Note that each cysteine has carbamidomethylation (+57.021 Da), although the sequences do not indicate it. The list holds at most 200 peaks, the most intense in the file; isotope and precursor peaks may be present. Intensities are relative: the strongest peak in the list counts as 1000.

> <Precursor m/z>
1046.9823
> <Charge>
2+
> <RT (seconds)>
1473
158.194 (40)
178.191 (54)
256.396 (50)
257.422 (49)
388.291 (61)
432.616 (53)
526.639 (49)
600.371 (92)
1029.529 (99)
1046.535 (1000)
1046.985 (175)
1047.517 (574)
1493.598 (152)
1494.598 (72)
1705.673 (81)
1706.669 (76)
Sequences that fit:
- MRPYQSNQEDEDPDIKK: possible, 60%
Precursor neutral mass: 2091.950 Da
Fragment annotation: [(388.291, "y3"), (600.371, "y5"), (1046.985, "precursor(2+)"), (1493.598, "b12"), (1494.598, "b12 iso1"), (1705.673, "b14"), (1706.669, "b14 iso1")]

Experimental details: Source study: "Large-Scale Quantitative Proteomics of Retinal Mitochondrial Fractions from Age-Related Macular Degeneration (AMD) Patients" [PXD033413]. Sample from Homo sapiens. Sample details: material: retinal pigment epithelium, organelle-enriched fraction; clinical group: no AMD (Minnesota Grading System stage 1). enzyme=trypsin. Note that the instrument was Orbitrap Fusion Lumos.